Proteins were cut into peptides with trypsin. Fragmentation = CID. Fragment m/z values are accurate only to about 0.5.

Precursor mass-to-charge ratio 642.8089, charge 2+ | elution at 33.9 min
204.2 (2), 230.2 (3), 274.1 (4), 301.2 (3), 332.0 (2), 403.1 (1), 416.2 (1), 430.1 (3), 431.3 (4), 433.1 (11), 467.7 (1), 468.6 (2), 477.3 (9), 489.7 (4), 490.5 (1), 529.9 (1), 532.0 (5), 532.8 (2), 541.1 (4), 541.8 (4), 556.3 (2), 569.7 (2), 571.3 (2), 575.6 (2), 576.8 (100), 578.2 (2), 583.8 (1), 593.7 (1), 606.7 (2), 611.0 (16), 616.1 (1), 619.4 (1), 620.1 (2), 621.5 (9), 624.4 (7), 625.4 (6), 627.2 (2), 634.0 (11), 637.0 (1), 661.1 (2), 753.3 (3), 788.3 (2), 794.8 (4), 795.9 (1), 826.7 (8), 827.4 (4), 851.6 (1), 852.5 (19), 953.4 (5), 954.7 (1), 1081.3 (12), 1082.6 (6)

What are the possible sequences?
[+229.1629]-C[+57.0215]AYEVTQAN [secure, 99%]

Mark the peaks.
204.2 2 n/a
230.2 3 n/a
274.1 4 n/a
301.2 3 n/a
332.0 2 n/a
403.1 1 n/a
416.2 1 n/a
430.1 3 n/a
431.3 4 n/a
433.1 11 y4 or a2
467.7 1 n/a
468.6 2 n/a
477.3 9 n/a
489.7 4 n/a
490.5 1 n/a
529.9 1 n/a
532.0 5 y5
532.8 2 n/a
541.1 4 n/a
541.8 4 n/a
556.3 2 n/a
569.7 2 n/a
571.3 2 n/a
575.6 2 n/a
576.8 100 n/a
578.2 2 n/a
583.8 1 n/a
593.7 1 n/a
606.7 2 n/a
611.0 16 n/a
616.1 1 n/a
619.4 1 n/a
620.1 2 n/a
621.5 9 n/a
624.4 7 b3
625.4 6 n/a
627.2 2 n/a
634.0 11 precursor-H2O(2+)
637.0 1 n/a
661.1 2 y6
753.3 3 b4
788.3 2 n/a
794.8 4 n/a
795.9 1 n/a
826.7 8 n/a
827.4 4 n/a
851.6 1 n/a
852.5 19 b5
953.4 5 b6
954.7 1 n/a
1081.3 12 b7
1082.6 6 n/a

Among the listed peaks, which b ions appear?
b3, b4, b5, b6 and b7.